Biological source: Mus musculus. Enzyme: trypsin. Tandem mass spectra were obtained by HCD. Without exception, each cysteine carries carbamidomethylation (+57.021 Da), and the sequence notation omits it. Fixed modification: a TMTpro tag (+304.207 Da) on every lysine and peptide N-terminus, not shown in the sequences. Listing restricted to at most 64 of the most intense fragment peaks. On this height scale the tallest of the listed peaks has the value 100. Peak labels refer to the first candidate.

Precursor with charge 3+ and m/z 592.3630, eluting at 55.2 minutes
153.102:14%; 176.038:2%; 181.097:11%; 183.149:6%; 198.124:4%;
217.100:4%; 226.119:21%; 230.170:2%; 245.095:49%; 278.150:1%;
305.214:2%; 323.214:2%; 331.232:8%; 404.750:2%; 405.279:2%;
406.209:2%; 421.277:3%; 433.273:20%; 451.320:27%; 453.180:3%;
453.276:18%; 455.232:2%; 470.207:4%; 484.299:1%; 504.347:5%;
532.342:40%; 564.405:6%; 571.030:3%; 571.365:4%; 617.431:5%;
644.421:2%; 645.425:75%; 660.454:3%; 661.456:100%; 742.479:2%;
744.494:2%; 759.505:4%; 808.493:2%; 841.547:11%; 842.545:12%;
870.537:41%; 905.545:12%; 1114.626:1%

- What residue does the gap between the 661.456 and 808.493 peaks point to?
  They sit 147.037 apart, and that matches methionine (M) with oxidation (residue mass 147.035).

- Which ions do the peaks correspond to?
  y1+ +K = 451.320; y2+ +I = 564.405; y3+ +P = 661.456; y3++ = 331.232; y4+ +M[+15.9949] = 808.493; y4++ = 404.750; y5+ +P = 905.545; y5++ = 453.276; b1+ +Q = 433.273; b2+ +V = 532.342; b3+ +L = 645.425; b4+ +P = 742.479; b5+ +Q = 870.537; b7+ +PM[+15.9949] = 1114.626; y4-CH4SO+ = 744.494; y5-CH4SO+ = 841.547; y5-CH4SO++ = 421.277; a1+ = 405.279; a2+ = 504.347; a3+ = 617.431; a5+ = 842.545; prec-CH4SO+++ = 571.030; internal-PQ-CO = 198.124; internal-PM[+15.9949]-CO = 217.100; internal-PQ = 226.119; internal-PM[+15.9949] = 245.095; internal-PM[+15.9949]PI = 455.232; internal-PQPM[+15.9949] = 470.207; intact tag = 305.214; prec-CH4SO+++ M+1 = 571.365

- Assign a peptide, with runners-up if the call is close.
  1. QVLPQPM[+15.9949]PIK | near certain

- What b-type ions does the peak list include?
  b1, b2, b3, b4, b5 and b7.

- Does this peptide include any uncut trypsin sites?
  None were missed.

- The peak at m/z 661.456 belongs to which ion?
  Ion y3+ is the peak at m/z 661.456: the last 3 residues (PIK), charge 1+.